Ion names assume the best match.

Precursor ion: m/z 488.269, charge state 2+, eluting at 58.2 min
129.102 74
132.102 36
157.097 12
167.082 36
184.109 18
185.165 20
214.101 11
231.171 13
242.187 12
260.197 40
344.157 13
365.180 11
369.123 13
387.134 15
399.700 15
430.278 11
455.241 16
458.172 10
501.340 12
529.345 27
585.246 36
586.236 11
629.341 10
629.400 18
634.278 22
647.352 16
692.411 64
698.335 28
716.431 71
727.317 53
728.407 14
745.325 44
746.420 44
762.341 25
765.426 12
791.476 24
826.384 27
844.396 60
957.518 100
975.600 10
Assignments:
| m/z | ion |
|---|---|
| 716.431 | y7 |
| 260.197 | y2 |
| 585.246 | b6-H2O |
| 132.102 | y1 |
| 698.335 | b7-H2O |
| 629.400 | y6 |
| 387.134 | b4-NH3 |
| 344.157 | internal-SGAQ |
| 242.187 | y2-H2O |
| 501.340 | y4 |
| 586.236 | b6-NH3 |
| 458.172 | b5-NH3 |
Possible peptides:
1. QMSGAQIKI: secure, 99%
PTMs: none | Calculated monoisotopic mass: 974.5219 Da | Backbone bonds with an ion: 5 of 8 | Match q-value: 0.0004 | Observed mass: 974.523 Da

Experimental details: The sample was sourced from Homo sapiens. The sample: material: primary tumor tissue (colon); clinical group: mucinous adenocarcinoma; extract: HLA class I peptides (W6/32 immunoprecipitation). Peptides analyzed as is, no protease digest. The instrument used was Orbitrap Ascend.